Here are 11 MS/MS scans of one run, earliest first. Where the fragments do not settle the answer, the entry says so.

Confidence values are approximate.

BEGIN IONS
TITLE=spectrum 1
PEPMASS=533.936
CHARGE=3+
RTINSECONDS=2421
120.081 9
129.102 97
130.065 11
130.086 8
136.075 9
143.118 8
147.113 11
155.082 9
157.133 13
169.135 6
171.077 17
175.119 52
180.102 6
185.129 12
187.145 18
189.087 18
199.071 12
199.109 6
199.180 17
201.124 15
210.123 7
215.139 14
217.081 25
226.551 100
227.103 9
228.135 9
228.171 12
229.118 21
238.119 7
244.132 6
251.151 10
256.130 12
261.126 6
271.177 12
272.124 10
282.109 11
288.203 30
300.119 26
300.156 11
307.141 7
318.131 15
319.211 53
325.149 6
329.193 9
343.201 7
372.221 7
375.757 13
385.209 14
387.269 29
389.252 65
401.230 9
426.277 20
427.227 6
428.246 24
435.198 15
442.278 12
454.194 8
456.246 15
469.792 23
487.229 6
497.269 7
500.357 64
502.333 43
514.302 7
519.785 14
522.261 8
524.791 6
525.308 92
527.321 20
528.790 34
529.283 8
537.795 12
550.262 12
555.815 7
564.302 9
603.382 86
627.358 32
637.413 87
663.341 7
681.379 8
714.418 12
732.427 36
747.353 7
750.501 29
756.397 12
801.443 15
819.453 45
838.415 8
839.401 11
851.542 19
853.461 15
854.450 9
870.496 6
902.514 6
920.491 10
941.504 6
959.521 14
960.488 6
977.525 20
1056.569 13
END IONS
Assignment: IM(ox)KGWDPEGQLGPR, probable, 90%
Modifications: oxidation on M2
Chemical formula: C70H110N20O21S
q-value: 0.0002
What each peak is:
  175.119 y1
  261.126 b2
  329.193 y3
  427.227 y8(2+)
  442.278 y4
  487.229 b8(2+)
  627.358 y6
  747.353 b6
  756.397 y7
  853.461 y8
Likely also present: VKDLAPGTSETITLR, 3+, precursor 534.30. Ions: b2 228.171, y2 288.203, b3 343.201, y3 389.252, y4 502.333, b5 527.321, y5 603.382, y6 732.427, y7 819.453, y9 977.525

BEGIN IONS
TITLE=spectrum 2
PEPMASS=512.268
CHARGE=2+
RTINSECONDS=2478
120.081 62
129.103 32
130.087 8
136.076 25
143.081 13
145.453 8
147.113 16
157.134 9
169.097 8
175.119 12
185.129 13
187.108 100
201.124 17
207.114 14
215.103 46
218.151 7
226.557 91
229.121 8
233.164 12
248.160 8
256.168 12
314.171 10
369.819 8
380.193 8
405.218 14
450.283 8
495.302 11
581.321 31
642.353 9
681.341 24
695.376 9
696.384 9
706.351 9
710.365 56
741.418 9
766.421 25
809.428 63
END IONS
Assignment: DVVEMFRK, secure, 99%
Modifications: none
Chemical formula: C45H74N12O13S
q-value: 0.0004
What each peak is:
  120.081 imm F
  129.103 y1-H2O
  130.087 y1-NH3
  147.113 y1
  187.108 a2
  215.103 b2
  314.171 b3
  405.218 y6(2+)
  450.283 y3
  581.321 y4
  710.365 y5
  809.428 y6

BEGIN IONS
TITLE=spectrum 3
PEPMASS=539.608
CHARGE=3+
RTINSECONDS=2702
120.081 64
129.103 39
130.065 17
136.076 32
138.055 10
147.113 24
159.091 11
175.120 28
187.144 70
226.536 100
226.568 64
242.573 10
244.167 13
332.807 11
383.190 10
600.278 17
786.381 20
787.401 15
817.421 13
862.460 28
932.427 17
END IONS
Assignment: KKADTTWSVYFDR, probable, 90%
Modifications: none
Chemical formula: C74H109N19O22
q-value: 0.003
What each peak is:
  120.081 imm F
  129.103 b2(2+)
  136.076 imm Y
  159.091 imm W
  175.120 y1
  600.278 y4
  786.381 y6

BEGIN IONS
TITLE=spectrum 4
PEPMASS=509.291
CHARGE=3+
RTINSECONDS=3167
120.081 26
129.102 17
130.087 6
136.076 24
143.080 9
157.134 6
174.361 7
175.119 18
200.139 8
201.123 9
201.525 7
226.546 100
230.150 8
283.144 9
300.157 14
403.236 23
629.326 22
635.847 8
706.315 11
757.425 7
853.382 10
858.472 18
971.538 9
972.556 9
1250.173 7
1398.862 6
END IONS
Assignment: AALDALITKPEVER, secure, 99%
Modifications: none
Chemical formula: C67H116N18O22
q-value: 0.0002
What each peak is:
  143.080 b2
  175.119 y1
  300.157 internal-ALD
  403.236 y3
  629.326 y5
  635.847 y11(2+)
  757.425 y6
  858.472 y7
  971.538 y8

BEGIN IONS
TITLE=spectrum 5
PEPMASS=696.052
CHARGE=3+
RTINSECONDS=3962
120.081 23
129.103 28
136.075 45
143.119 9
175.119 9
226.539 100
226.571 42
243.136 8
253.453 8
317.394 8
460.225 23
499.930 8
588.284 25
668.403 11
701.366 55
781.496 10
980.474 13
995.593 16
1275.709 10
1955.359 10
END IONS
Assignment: KIAVAQGLVDYNILQNNGR, probable, 90%
Modifications: none
Chemical formula: C91H152N28O28
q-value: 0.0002
What each peak is:
  136.075 imm Y
  175.119 y1
  460.225 y4
  588.284 y5
  668.403 b7
  701.366 y6
  781.496 b8
  995.593 b10

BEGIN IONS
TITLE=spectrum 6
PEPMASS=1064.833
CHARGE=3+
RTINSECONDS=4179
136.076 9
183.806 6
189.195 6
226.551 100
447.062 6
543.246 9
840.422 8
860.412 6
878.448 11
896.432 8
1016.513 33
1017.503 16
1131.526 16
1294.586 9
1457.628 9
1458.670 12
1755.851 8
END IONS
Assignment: ISSTTGSYVPSGAETPTVYYDPNQLQDSSK, uncertain, 60%
What each peak is:
  136.076 imm Y
  896.432 b9
  1131.526 y10
  1294.586 y11

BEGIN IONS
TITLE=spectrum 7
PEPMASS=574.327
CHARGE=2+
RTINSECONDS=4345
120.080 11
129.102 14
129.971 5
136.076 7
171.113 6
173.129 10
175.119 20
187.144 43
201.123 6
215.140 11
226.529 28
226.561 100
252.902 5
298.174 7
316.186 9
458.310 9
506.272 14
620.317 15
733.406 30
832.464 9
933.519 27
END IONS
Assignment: TLTVLNPFSR, secure, 99%
Modifications: none
Chemical formula: C52H86N14O15
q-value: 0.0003
What each peak is:
  120.080 imm F
  173.129 internal-TV-CO
  175.119 y1
  187.144 a2
  201.123 internal-TV
  215.140 b2
  298.174 b3-H2O
  316.186 b3
  506.272 y4
  620.317 y5
  733.406 y6
  832.464 y7
  933.519 y8

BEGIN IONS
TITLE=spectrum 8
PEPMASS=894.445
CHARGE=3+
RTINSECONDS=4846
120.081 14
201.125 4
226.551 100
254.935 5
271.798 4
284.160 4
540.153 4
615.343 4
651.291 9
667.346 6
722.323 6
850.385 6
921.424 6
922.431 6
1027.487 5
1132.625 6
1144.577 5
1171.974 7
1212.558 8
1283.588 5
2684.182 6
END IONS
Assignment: SITASPSQTDVIVVAGSFAQAGSTAC(cam)R, probable, 90%
Modifications: carbamidomethylation on C26
Chemical formula: C112H185N33O41S
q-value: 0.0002
What each peak is:
  120.081 imm F
  201.125 b2
  284.160 b3-H2O
  651.291 y6
  722.323 y7
  850.385 y8
  921.424 y9
  922.431 y9 M+1
  1212.558 y12
  1283.588 y13

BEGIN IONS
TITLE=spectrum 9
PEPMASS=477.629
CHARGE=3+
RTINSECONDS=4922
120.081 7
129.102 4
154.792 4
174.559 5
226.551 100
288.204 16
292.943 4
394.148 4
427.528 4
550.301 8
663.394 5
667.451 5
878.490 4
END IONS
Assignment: KIGVVGLTLFDLR, probable, 90%
Modifications: none
Chemical formula: C67H115N17O17
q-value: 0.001
What each peak is:
  120.081 imm F
  288.204 y2
  550.301 y4
  663.394 y5
  667.451 b7

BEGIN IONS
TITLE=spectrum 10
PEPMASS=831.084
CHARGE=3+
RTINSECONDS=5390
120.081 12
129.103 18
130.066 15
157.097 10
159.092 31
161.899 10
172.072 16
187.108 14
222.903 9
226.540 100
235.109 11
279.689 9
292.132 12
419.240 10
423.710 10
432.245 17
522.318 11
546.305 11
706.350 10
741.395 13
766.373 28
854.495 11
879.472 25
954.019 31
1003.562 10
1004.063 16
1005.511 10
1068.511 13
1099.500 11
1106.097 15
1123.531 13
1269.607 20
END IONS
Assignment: QLNAATAAIQGSGWGWLGYNPSTK, uncertain, 60%
What each peak is:
  129.103 y1-H2O
  159.092 y3-H2O(2+)
  432.245 y4
  741.395 b8
  766.373 y7
  879.472 y8
  1068.511 y21(2+)

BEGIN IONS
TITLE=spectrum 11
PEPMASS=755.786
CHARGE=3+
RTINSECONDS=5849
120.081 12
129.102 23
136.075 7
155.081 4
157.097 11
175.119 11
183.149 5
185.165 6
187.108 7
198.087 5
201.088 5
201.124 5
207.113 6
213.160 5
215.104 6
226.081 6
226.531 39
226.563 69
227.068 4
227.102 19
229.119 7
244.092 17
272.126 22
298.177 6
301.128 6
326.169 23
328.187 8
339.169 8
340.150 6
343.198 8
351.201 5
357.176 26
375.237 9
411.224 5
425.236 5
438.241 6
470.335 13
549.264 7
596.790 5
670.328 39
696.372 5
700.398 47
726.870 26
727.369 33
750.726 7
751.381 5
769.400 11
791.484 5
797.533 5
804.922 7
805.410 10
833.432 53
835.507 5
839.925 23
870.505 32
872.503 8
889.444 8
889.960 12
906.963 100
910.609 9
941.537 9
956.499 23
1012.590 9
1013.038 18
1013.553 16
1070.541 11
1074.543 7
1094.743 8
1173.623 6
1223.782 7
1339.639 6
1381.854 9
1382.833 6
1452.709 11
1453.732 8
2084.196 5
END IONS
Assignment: GVDVLLSSISAEAILAQKPILK, probable, 90%
Modifications: none
Chemical formula: C103H181N25O31
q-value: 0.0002
What each peak is:
  129.102 a2
  157.097 b2
  272.126 b3
  470.335 y4
  791.484 y15(2+)
  797.533 y7
  910.609 y8
  1094.743 y10
  1223.782 y11
  1381.854 y13

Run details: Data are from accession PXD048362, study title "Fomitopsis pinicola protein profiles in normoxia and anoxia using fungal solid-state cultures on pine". Sample organism: Fomitopsis pinicola. Peptides were generated by digestion with trypsin. Run on Orbitrap Exploris 480.